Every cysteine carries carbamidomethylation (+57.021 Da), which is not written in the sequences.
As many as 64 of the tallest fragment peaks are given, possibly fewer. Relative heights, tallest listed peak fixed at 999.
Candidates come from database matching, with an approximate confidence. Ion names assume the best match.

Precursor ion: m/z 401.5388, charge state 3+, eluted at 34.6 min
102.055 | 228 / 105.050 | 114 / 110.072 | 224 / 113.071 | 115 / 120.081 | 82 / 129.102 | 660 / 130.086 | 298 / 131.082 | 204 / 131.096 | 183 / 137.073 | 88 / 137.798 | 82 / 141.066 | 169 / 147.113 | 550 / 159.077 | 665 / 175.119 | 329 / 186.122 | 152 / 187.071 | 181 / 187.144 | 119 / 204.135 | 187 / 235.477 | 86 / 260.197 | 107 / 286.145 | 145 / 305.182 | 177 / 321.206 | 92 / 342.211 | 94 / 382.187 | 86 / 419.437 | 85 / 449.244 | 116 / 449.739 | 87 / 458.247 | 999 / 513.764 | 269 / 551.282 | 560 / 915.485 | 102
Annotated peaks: 147.11: y1; 204.14: y2; 305.18: y3; 915.49: y8; 458.25: y8(2+); 551.28: y10(2+); 159.08: b2; 129.10: y1-H2O; 130.09: y1-NH3; 186.12: y2-H2O; 449.24: y8-H2O(2+); 449.74: y8-NH3(2+); 513.76: y9-H2O(2+); 141.07: b2-H2O; 131.08: a2; 187.07: int GE; 102.06: imm. E
Best hit: TGEPLRDETGK
Confidence: firm
Calculated mass: 1201.5939 Da | Explained intensity: 73% | Bond coverage: 6 of 10 | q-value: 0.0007 | Species: Physcomitrium patens | Stretches of unproven order: P4-E8

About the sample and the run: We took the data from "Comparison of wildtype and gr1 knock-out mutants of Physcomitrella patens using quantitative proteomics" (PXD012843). Origin (species): Physcomitrium patens. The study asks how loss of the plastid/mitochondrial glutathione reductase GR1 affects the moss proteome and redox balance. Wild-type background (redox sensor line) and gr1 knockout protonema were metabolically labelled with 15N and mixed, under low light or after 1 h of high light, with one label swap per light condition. Sample conditions: material: protonema; treatment: low light; mixed genotypes: wild type background (plastid roGFP2 sensor line) and gr1 knockout. Protease used: trypsin. Recorded with HCD fragmentation (instrument: Q Exactive).